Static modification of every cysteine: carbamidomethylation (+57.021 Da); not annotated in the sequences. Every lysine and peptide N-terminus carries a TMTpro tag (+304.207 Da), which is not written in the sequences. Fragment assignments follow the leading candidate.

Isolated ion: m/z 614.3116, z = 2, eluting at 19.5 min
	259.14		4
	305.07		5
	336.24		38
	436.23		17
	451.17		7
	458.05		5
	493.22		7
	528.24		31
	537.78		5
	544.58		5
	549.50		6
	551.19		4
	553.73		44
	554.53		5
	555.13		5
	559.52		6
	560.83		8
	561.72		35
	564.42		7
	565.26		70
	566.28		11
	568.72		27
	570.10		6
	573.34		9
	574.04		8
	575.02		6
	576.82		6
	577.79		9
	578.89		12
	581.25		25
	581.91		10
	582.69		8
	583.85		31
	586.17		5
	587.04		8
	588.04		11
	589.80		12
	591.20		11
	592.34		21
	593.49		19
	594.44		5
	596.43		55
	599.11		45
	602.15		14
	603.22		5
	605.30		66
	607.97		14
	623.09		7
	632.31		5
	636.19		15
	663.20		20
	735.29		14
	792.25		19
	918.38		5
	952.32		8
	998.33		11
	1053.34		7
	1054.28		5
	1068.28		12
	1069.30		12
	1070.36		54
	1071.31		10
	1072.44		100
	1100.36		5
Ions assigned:
m/z 493.22: y_4
m/z 592.34: y_5 +V
m/z 663.20: y_6 +A
m/z 565.26: b_2 +ME
m/z 636.19: b_3 +A
m/z 735.29: b_4 +V
m/z 952.32: b_6 +GC
m/z 1053.34: b_7 +T
m/z 259.14: y_2-NH3
m/z 436.23: b_1 or y_3
m/z 792.25: y_7 or b_5
m/z 605.30: parent-H2O^2
m/z 566.28: b_2+i
m/z 1054.28: b_7+i
Top hit: MEAVGCTR
Match confidence: 99%
Calculated monoisotopic mass: 1226.6072 Da
Mass error: +1.2 ppm
Matched intensity: 26%
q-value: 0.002
Species: Homo sapiens
Precursor neutral mass: 1226.609 Da

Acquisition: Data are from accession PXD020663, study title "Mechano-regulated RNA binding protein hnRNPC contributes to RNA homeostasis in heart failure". The sample derives from Homo sapiens. The study asks how extracellular matrix remodelling in heart failure changes the RNA-binding protein hnRNPC, its localisation to the sarcomeric Z-disk, and alternative splicing. The proteomics part uses hnRNPC immunoprecipitation and TMT-labelled quantitative proteomics. Digestion was done with trypsin. Fragmentation: CID; instrument: Orbitrap Fusion Lumos. Fragment tolerance: 0.5 m/z.